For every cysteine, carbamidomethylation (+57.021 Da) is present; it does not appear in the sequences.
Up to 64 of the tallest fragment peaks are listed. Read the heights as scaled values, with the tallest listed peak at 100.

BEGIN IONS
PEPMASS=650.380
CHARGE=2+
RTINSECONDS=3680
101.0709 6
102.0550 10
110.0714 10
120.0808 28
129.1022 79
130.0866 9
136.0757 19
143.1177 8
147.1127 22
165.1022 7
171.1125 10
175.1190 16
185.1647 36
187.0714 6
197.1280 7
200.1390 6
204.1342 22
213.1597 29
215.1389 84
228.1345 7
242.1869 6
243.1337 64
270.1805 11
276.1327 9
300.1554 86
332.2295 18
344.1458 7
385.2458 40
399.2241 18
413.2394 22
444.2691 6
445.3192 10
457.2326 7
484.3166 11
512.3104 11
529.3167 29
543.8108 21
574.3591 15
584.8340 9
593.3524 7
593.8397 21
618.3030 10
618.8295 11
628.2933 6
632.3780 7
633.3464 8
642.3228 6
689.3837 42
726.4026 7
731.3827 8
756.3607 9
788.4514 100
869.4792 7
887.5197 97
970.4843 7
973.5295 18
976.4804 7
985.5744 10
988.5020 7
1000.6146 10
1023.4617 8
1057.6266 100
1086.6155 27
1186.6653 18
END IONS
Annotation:
y7: 788.45
y10: 1057.63
y8: 887.52
b3: 300.16
a2: 215.14
y1-H2O: 129.10
b2: 243.13
y6: 689.38
a4: 385.25
LV-CO internal: 185.16
LV internal: 213.16
y10²⁺: 529.32
b4: 413.24
y1: 147.11
y2: 204.13
y11²⁺: 593.84
y11: 1186.67
EGLV internal: 399.22
y3: 332.23
y5: 574.36
GLV internal: 270.18
b5: 512.31
a5: 484.32
GL internal: 171.11
immonium E: 102.06
y9: 1000.61
y4: 445.32
y11-H2O²⁺: 584.83
y1-NH3: 130.09
GL-CO internal: 143.12
b7: 726.40
VDE internal: 344.15
VDEL internal: 457.23
EG internal: 187.07
y8²⁺: 444.27
LK internal: 242.19
Call: LEGLVVDELKGK
Probability: 0.99
Modified residues: none; Elemental formula: C58H102N14O19; Share of listed intensity explained: 78%; Bond coverage: 11 of 11

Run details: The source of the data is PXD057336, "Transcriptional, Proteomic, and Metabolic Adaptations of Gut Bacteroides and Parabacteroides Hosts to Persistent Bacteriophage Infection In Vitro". The enzyme used for digestion was trypsin. Mass spectrometer Orbitrap Exploris 480, fragmentation HCD.